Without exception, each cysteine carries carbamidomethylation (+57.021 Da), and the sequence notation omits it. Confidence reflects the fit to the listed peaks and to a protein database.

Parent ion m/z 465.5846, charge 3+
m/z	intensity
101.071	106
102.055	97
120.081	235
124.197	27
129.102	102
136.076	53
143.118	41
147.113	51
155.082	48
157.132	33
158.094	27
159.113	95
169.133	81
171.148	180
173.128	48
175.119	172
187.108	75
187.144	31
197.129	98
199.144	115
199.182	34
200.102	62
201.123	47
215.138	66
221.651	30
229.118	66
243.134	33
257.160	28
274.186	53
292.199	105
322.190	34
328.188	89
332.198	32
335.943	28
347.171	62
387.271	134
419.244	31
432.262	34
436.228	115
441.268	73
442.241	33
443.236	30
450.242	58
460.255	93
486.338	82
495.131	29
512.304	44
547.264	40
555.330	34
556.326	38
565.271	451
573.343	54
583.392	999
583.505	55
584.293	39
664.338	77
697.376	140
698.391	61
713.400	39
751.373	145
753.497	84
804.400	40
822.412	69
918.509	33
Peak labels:
175.12  y1 +R
322.19  y2 +F
436.23  y3 +N
565.27  y4 +E
664.34  y5 +V
751.37  y6 +S
822.41  y7 +A
200.10  b2 +QA
347.17  b3 +F
460.26  b4 +L
573.34  b5 +L
158.09  y1-NH3
547.26  y4-H2O
804.40  y7-H2O
442.24  b4-H2O
443.24  b4-NH3
555.33  b5-H2O
713.40  b7-H2O
101.07  a1
432.26  a4
332.20  int. AFL
102.06  immonium E
120.08  immonium F
Likeliest peptide: QAFLLASVENFR
Match probability: 0.99
PTMs: none | Chemical formula: C64H99N17O18 | Theoretical neutral mass: 1393.7354 Da | Mass error: -2.5 ppm | Matched intensity: 37% | Cleavages seen: 10 of 11 | Measured neutral mass: 1393.732 Da
Probably mixed in: VVEIAQGLPVLVR (3+), giving b2 199.14, y2 274.19, b3 328.19, y3 387.27, b4 441.27, y4 486.34, b5 512.30, y5 583.39, y7 753.50

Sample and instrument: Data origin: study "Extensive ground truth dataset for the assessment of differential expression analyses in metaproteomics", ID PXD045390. Proteolysis: trypsin. Run on Orbitrap Exploris 480, fragmented with HCD.